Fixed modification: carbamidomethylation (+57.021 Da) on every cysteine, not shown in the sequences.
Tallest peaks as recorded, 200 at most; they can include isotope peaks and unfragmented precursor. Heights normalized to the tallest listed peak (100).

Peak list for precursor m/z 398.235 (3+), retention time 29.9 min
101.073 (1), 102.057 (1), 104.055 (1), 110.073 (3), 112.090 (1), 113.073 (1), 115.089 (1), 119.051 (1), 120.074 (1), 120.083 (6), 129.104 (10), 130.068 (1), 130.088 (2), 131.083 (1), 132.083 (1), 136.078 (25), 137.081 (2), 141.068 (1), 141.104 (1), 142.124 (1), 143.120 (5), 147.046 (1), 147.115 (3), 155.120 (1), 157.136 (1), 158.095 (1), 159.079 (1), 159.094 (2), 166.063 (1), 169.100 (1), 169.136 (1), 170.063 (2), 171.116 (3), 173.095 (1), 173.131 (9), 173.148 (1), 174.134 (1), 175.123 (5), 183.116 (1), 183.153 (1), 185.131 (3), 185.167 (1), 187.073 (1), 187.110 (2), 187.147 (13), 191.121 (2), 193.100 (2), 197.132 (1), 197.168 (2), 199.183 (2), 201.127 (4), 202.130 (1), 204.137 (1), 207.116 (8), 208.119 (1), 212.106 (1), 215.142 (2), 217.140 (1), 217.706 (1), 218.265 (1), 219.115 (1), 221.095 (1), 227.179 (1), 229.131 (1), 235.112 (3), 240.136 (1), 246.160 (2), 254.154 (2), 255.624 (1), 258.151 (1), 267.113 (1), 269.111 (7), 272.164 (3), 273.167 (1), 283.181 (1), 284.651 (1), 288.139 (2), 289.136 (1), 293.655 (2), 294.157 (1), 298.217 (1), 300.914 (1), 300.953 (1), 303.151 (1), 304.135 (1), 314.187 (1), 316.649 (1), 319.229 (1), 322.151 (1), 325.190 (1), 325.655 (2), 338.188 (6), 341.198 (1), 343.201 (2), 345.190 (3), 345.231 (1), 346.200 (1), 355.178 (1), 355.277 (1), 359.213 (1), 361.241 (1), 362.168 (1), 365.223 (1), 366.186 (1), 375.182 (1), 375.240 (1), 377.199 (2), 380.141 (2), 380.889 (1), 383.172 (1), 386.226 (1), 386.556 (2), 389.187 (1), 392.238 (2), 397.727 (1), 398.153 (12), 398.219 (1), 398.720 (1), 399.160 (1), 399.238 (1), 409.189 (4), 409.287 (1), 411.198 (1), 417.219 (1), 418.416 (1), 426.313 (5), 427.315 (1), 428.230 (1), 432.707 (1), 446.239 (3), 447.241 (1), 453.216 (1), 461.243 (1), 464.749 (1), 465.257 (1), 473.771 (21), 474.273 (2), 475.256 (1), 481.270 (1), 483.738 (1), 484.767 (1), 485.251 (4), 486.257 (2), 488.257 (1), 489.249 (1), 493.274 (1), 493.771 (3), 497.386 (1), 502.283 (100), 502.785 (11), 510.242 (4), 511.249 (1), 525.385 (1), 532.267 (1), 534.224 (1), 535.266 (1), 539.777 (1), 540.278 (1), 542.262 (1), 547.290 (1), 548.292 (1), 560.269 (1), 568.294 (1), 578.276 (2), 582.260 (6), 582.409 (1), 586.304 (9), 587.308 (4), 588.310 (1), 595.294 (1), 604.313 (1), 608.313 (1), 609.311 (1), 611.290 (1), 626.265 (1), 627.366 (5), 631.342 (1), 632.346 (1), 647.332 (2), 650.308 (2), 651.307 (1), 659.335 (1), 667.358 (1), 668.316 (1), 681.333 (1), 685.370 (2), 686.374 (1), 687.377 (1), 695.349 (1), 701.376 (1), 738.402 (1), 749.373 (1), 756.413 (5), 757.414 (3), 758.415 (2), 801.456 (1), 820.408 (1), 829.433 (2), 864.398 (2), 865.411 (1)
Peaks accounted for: y2 +M(ox)R 322.151, y3 +S 409.189, y4 +T 510.242, y4^2 255.624, y5 +T 611.290, y6 +G 668.316, b3 +KII 355.277, b4 +A 426.313, b5 +V 525.385, y1-NH3 158.095, y3-CH4SO 345.190, y4-CH4SO 446.239, y6-H2O^2 325.655, y7-H2O 749.373, y7-H2O^2 375.182, y8-H2O 820.408, y8-NH3^2 411.198, b3-H2O^2 169.136, b4-NH3 409.287, M immonium 104.055, b4 13C 427.315, y4-CH4SO 13C 447.241, y4 13C 511.249
First choice: KIIAVGTTSM(ox)R
Match confidence: 0.90
Competing matches: n/a
Calculated monoisotopic mass: 1191.6645 Da; Backbone bonds with an ion: 7 of 10; From protein: S-adenosylmethionine:tRNA ribosyltransferase-isomerase (queA, A0A1D2KIQ1); Residues: 248-258; Precursor neutral mass: 1191.683 Da; Residues whose order the peaks leave open: K1-I3, M10-R11

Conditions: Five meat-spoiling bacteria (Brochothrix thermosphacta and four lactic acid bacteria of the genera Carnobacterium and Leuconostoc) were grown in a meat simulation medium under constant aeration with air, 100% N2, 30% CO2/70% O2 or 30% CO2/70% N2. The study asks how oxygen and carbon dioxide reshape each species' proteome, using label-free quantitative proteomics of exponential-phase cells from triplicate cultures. Conditions of this sample: material: bacterial cells; medium: meat simulation medium; time: exponential growth phase. Protease used: trypsin. The measurements used Q Exactive HF-X as the mass spectrometer and HCD for fragmentation.